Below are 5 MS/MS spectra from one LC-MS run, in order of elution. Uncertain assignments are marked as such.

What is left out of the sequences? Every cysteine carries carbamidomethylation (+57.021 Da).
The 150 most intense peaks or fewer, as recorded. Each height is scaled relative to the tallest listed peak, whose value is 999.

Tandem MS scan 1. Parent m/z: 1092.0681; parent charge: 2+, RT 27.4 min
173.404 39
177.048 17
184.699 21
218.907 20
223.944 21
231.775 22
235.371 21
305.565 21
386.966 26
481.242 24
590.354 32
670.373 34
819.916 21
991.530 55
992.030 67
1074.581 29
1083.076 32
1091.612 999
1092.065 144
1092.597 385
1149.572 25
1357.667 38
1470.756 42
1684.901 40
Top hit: SNPTVTILSQHQATN[Deamidated]GTLTAK 65% / SNPTVTILSQ[Deamidated]HQATNGTLTAK 15% / SNPTVTILSQHQ[Deamidated]ATNGTLTAK 10%
Ion assignments, taking the likeliest candidate:
- 590.354: y6
- 1357.667: y13
- 1470.756: y14
- 1684.901: y16
- 991.530: y19 2+
- 481.242: b5-H2O
- 1083.076: p-H2O 2+
- 1092.065: p 2+
- 992.030: y19 2+ 13C

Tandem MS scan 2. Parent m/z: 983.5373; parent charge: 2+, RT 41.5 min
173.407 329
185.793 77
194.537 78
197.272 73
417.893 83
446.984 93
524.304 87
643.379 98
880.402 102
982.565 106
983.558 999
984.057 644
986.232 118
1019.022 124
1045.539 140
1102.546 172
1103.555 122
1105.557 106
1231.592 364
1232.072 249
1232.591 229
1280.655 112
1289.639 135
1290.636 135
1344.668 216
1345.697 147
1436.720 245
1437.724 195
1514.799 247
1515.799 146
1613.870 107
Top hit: GPVVVGIIEGPAQ[Deamidated]VVEM[Oxidation]VR 80% / another sequence or form 20%
Ion assignments:
- 1045.539: y9
- 1102.546: y10
- 1231.592: y11
- 1344.668: y12
- 1514.799: y14
- 1613.870: y15
- 1103.555: y10 13C
- 1232.591: y11 13C
- 1515.799: y14 13C

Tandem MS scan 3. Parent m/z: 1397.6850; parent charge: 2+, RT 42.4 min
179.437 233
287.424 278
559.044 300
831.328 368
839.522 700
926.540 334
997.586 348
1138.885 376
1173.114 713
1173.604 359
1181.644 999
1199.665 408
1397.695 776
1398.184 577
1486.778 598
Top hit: SSSTSPSGSATSGTITWW[Oxidation]ASPIAQVGVR 40% / another sequence or form 60%
Ion assignments:
- 839.522: y8
- 926.540: y9
- 997.586: y10
- 1199.665: y11
- 1486.778: y13
- 1173.114: y23 2+
- 1181.644: y11-H2O
- 1397.695: p 2+
- 1398.184: p 2+ 13C

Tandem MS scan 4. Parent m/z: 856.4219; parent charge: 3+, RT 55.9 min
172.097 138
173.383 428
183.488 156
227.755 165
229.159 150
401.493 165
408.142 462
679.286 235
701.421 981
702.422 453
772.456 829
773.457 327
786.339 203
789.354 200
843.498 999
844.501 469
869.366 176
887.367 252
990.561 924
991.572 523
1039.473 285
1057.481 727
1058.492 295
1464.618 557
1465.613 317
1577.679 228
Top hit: N[Deamidated]GADGLN[Deamidated]AATGIYEDLFAAGVIDAVK 85% / another sequence or form 15%
Order taken from the database: N1-A9, G11-I12, Y13-D15, G20-K26
Ion assignments:
- 701.421: y7
- 772.456: y8
- 843.498: y9
- 990.561: y10
- 786.339: b9
- 887.367: b10
- 1057.481: b12
- 1464.618: b15
- 1577.679: b16
- 229.159: y2-NH3
- 869.366: b10-H2O
- 1039.473: b12-H2O
- 408.142: int. YED
- 702.422: y7 13C
- 773.457: y8 13C
- 844.501: y9 13C
- 991.572: y10 13C
- 1058.492: b12 13C
- 1465.613: b15 13C

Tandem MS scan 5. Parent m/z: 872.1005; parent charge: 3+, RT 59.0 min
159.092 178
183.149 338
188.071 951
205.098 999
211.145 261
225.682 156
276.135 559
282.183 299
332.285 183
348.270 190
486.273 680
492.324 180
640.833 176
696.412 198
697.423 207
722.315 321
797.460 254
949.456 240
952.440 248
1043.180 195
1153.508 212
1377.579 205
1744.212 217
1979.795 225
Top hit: SYSPTWFTYNELSQITPLPIAW 90%
Order taken from the database: S1-W6, F7-I15, P17-L18, P19-I20
Ion assignments:
- 205.098: y1
- 276.135: y2
- 486.273: y4
- 696.412: y6
- 797.460: y7
- 722.315: b6
- 183.149: int. PL-CO
- 211.145: int. PL
- 282.183: int. PIA
- 159.092: Imm-W

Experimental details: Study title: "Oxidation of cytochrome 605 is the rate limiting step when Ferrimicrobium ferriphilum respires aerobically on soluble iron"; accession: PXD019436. Source species: Ferrimicrobium acidiphilum DSM 19497. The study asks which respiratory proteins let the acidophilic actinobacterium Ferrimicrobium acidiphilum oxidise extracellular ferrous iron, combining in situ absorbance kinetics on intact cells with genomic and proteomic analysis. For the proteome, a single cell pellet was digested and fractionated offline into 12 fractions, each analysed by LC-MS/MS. Proteolysis was carried out with trypsin. These are HCD spectra acquired on Orbitrap Fusion.